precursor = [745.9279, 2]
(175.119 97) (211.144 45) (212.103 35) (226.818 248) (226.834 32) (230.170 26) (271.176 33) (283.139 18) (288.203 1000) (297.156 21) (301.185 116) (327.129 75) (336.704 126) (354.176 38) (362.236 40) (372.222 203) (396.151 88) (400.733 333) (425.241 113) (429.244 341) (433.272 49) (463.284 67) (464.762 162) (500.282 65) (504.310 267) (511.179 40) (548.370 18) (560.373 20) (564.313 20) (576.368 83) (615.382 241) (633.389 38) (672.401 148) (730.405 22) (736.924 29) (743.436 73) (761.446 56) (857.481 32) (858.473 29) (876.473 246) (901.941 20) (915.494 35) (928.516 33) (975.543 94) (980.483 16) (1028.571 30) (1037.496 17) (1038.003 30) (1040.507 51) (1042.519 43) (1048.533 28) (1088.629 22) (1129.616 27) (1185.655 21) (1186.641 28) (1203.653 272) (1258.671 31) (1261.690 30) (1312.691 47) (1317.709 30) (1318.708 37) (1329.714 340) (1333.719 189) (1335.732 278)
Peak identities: 175.119: y1; 288.203: y2; 615.382: y5; 730.405: y6; 858.473: y7; 915.494: y8; 1028.571: y9; 1129.616: y10; 362.236: b1; 463.284: b2; 576.368: b3; 633.389: b4; 761.446: b5; 876.473: b6; 975.543: b7; 1088.629: b8; 1203.653: b9; 271.176: y2-NH3; 743.436: b5-H2O; 548.370: a3; 736.924: precursor-H2O++
Rank 1: (tmtpro)-GTLGQDVIDIR
Assignment confidence: 99%
PTMs: a TMTpro tag on the N-terminus | Calculated mass: 1489.8425 Da | Bonds covered: 10 of 10

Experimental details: Digestion of the proteins employed trypsin. The instrument was Orbitrap Fusion Lumos.